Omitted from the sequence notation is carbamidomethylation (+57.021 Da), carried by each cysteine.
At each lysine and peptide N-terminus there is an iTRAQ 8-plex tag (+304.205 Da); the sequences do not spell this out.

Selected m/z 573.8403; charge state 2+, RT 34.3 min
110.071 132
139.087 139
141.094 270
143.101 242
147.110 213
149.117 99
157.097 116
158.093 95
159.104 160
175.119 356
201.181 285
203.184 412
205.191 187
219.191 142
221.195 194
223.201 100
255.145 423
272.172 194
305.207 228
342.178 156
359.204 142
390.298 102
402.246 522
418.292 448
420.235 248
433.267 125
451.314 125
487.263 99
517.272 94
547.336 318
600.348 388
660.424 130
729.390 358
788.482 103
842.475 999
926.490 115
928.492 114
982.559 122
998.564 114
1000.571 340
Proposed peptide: LELQSPR 99%
Modified residues: only the fixed ones; Chemical formula: C43[13C]7H87N14[15N]O15; Precursor mass error: -4.4 ppm; Share of listed intensity explained: 36%; Cleavages seen: 6 of 6; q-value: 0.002; From protein: PDZ and LIM domain 7 (PDLIM7, A0A287B9H3); Residues: 338-344; Cleavage: one end was not made by the enzyme
Labelled peaks: 175.12 is y1, 272.17 is y2, 359.20 is y3, 487.26 is y4, 600.35 is y5, 729.39 is y6, 418.29 is b1, 547.34 is b2, 660.42 is b3, 788.48 is b4, 158.09 is y1-NH3, 255.15 is y2-NH3, 342.18 is y3-NH3, 390.30 is a1

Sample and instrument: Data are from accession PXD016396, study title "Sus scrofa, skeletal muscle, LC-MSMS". The specimen is from Sus scrofa domesticus. Recorded for this sample: run type: fraction series; strain: Duroc x Landrace x Large White crossbred; material: longissimus dorsi skeletal muscle; multiplexed diets: control (1.31% lysine), lysine deficiency (0.83% lysine), lysine rescue, pooled reference; fraction: 14. The peptides come from proteins digested with trypsin. Spectra were acquired by HCD fragmentation; the instrument was Orbitrap Fusion.